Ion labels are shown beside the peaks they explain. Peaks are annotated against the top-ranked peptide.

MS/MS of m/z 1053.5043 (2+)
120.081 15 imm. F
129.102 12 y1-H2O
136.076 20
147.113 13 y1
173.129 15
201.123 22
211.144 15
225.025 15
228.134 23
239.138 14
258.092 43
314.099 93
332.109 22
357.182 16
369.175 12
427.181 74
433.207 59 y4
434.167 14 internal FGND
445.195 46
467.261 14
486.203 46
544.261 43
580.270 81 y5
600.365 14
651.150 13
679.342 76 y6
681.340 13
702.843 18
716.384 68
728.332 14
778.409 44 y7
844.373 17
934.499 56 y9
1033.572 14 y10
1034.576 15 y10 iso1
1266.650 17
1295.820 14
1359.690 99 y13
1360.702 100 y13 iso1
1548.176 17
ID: (+43.01)-M(+15.99)SLNLEPDNVGVVVFGNDK, probability 90%
Formula: C90H144N24O32S | Monoisotopic mass: 2105.0099 Da | Precursor error: -7.5 ppm | Intensity explained: 45% | Taxon: Homo sapiens

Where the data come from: Species of origin: Homo sapiens. Ions fragmented via HCD.